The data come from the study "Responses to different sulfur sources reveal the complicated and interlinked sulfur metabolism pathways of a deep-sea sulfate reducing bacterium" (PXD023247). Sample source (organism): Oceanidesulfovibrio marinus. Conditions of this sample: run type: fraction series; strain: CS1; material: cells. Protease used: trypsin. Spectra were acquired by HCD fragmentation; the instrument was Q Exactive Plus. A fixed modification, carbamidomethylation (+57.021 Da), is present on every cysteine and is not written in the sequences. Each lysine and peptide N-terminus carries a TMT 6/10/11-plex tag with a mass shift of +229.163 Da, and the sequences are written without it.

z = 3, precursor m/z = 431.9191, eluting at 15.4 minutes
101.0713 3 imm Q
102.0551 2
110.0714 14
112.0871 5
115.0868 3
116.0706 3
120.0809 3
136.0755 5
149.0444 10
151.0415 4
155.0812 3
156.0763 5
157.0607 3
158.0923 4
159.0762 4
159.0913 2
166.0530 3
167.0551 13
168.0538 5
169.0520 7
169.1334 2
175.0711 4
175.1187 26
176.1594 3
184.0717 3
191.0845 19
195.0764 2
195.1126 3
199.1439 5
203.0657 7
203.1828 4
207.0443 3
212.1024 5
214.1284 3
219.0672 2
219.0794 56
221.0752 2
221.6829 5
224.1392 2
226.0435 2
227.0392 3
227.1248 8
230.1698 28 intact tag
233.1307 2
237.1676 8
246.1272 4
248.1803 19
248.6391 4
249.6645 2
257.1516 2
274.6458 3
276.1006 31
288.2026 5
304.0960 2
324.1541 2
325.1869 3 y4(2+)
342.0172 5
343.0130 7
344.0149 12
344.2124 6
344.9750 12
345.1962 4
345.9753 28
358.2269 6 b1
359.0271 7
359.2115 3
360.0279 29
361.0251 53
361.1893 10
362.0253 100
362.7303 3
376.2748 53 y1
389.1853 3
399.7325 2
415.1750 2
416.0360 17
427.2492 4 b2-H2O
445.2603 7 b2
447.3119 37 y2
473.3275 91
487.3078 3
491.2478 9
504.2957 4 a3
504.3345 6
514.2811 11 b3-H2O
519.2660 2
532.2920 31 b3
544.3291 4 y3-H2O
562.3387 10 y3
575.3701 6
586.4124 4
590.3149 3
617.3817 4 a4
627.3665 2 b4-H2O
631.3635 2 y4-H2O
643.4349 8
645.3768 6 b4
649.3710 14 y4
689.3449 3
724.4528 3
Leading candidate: QSSISDAK [99%]
Theoretical neutral mass: 1292.7342 Da | Precursor mass error: +1.0 ppm | Share of listed intensity explained: 22% | Cleavages seen: 7 of 7 | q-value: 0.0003 | Protein match: Helix-turn-helix transcriptional regulator (DQK91_01655, A0A6P1ZLK0) | Position in protein: 31-38 | Measured neutral mass: 1292.735 Da | Order not fixed by the main ion series: none